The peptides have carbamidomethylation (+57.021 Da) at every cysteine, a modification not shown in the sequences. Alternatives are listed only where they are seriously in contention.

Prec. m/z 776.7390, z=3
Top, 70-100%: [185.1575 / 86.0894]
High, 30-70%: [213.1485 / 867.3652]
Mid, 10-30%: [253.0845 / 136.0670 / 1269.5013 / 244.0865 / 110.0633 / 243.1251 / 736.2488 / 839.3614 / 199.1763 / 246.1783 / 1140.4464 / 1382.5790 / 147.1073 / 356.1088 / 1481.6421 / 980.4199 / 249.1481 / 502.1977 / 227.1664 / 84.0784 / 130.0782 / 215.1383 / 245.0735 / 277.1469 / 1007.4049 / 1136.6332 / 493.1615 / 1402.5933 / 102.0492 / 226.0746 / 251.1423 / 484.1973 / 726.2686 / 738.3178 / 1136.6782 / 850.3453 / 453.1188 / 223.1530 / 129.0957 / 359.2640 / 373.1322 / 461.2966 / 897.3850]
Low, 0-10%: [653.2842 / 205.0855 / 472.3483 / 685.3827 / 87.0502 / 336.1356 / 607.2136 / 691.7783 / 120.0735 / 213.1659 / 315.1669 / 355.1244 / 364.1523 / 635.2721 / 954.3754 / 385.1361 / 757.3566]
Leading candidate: VLLENEEDHLSAEDVYLLVK (0.60)
Precursor neutral mass: 2327.195 Da
Labelled peaks:
246.1783  y2+
359.2640  y3+
472.3483  y4+
685.3827  y12-NH3++
1136.6332  y10+

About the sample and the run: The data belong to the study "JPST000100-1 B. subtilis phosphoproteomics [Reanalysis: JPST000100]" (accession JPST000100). Sample species: Bacillus subtilis. Experimental condition: extract: phosphopeptide enrichment. Protease: trypsin. Acquisition was done on TripleTOF 5600.